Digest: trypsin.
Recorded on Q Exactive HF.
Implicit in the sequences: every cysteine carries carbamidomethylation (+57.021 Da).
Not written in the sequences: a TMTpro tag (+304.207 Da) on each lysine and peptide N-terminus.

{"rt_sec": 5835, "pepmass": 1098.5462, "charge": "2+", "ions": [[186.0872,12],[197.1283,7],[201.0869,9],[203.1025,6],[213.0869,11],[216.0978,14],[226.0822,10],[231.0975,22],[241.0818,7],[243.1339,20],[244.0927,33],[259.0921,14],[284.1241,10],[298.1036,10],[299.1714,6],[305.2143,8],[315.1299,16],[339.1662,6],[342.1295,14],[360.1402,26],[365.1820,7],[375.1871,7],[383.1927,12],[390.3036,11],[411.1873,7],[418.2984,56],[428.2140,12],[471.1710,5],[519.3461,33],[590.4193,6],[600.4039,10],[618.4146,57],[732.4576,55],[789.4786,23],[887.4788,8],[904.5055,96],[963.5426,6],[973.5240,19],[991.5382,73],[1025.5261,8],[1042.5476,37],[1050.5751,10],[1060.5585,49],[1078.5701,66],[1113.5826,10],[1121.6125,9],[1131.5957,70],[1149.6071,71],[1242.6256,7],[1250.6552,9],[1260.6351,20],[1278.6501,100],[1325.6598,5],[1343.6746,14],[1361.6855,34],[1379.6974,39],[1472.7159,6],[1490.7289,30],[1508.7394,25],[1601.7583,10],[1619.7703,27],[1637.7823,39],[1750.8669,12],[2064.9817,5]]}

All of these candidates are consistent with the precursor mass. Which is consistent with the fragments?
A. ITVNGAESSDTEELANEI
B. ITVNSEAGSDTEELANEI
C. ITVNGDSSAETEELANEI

ITVNGDSSAETEELANEI, option C.

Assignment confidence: very strong
Assigned peaks: y3 at 375.1871 | b1 at 418.2984 | b2 at 519.3461 | b3 at 618.4146 | b4 at 732.4576 | b5 at 789.4786 | b6 at 904.5055 | b7 at 991.5382 | b8 at 1078.5701 | b9 at 1149.6071 | b10 at 1278.6501 | b11 at 1379.6974 | b12 at 1508.7394 | b13 at 1637.7823 | b14 at 1750.8669 | b17 at 2064.9817 | y2-H2O at 243.1339 | y4-H2O at 428.2140 | b3-H2O at 600.4039 | b6-NH3 at 887.4788 | b7-H2O at 973.5240 | b8-H2O at 1060.5585 | b9-H2O at 1131.5957 | b10-H2O at 1260.6351 | b11-H2O at 1361.6855 | b12-H2O at 1490.7289 | b13-H2O at 1619.7703 | a1 at 390.3036 | a3 at 590.4193 | a7 at 963.5426 | a8 at 1050.5751 | a9 at 1121.6125 | a10 at 1250.6552 | int. AN at 186.0872 | int. AE at 201.0869 | int. ET-CO at 203.1025 | int. ET-H2O at 213.0869 | int. NE-CO at 216.0978 | int. NE-H2O at 226.0822 | int. ET at 231.0975 | int. EE-H2O at 241.0818 | int. NE at 244.0927 | int. EE at 259.0921 | int. LAN at 299.1714 | int. ANE at 315.1299 | int. ETE-H2O at 342.1295 | int. ETE at 360.1402 | intact tag at 305.2143